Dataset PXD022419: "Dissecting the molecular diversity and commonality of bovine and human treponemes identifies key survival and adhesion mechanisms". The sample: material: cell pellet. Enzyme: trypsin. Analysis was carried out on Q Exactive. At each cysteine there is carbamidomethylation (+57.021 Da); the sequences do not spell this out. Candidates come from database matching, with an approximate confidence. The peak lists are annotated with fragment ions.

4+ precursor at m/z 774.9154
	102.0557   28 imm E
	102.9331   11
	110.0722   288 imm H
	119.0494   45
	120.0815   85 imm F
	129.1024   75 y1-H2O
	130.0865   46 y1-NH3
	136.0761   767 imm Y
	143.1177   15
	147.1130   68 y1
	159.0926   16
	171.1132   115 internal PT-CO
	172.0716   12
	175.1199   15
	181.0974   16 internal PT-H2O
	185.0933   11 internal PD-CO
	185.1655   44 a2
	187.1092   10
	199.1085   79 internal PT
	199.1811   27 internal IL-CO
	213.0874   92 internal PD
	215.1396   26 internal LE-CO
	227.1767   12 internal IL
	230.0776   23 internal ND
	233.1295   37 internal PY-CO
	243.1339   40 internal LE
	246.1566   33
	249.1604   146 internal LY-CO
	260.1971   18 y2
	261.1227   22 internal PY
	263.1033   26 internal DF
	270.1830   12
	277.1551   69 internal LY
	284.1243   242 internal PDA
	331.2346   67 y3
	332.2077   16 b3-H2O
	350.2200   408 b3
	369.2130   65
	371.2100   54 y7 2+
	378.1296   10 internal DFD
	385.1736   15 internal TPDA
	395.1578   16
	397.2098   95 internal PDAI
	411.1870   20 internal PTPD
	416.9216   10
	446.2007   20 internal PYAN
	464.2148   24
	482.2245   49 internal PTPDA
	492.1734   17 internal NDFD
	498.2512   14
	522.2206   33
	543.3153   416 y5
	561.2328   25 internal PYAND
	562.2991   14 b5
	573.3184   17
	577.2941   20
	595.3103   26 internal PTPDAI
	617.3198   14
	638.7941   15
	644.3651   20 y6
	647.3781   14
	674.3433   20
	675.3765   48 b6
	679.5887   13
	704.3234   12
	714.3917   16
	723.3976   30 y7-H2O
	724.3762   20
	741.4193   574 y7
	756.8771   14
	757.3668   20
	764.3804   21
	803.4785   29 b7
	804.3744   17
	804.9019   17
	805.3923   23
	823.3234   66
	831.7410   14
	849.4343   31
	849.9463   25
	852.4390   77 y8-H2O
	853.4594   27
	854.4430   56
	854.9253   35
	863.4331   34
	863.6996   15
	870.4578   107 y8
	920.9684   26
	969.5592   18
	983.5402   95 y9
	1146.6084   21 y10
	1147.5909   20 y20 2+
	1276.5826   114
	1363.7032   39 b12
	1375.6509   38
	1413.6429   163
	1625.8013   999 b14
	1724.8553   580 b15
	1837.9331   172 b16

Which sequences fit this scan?
VIHPDLKPYANDFDVILYLEPTPDAIK (99%)

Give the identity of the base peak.
m/z 1625.8013 = b14; the first 14 residues (VIHPDLKPYANDFD), charge 1+.

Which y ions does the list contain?
y1, y2, y3, y5, y6, y7, y8, y9, y10 and y20.